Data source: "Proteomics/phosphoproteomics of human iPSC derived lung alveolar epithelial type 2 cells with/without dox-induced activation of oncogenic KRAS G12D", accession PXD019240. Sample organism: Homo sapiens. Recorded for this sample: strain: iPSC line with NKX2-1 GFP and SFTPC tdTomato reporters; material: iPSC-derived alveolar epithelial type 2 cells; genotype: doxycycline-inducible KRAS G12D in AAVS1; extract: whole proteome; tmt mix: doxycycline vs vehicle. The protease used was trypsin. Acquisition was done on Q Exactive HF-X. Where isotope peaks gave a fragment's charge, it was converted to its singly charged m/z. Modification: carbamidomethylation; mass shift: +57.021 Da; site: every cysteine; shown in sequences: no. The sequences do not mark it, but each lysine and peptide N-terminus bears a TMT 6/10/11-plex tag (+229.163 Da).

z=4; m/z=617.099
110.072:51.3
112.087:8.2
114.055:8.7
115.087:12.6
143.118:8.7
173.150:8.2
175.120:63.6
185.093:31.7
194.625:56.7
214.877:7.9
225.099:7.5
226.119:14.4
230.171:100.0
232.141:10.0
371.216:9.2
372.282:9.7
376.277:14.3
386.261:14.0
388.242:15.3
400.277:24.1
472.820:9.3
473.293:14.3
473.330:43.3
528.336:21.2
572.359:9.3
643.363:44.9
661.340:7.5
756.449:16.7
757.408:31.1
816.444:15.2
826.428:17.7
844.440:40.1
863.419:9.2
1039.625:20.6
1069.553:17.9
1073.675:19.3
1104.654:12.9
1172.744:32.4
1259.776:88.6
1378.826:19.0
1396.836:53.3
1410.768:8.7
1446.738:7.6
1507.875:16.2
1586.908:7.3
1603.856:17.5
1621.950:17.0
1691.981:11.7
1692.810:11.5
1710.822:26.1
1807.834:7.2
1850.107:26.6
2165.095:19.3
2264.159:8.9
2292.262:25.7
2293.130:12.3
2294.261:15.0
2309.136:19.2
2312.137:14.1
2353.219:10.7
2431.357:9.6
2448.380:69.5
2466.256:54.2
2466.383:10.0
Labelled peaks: 376.28 y1; 473.33 y2; 472.82 y4 2+; 1073.68 y5; 1172.74 y6; 1259.78 y7; 1396.84 y8; 1621.95 y10; 400.28 b2; 528.34 b3; 643.36 b4; 757.41 b5; 844.44 b6; 1069.55 b8; 1378.83 y8-H2O; 1507.88 y9-NH3; 826.43 b6-H2O; 372.28 a2; 816.44 a6; 185.09 int(SP); 225.10 int(HS); 226.12 int(PQ); 110.07 immonium H; 230.17 tag ion
Likeliest peptide: GIQDNSPQHSVENKPK, probability 0.99
Share of listed intensity explained: 51%
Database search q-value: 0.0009
Neutral mass: 2464.367 Da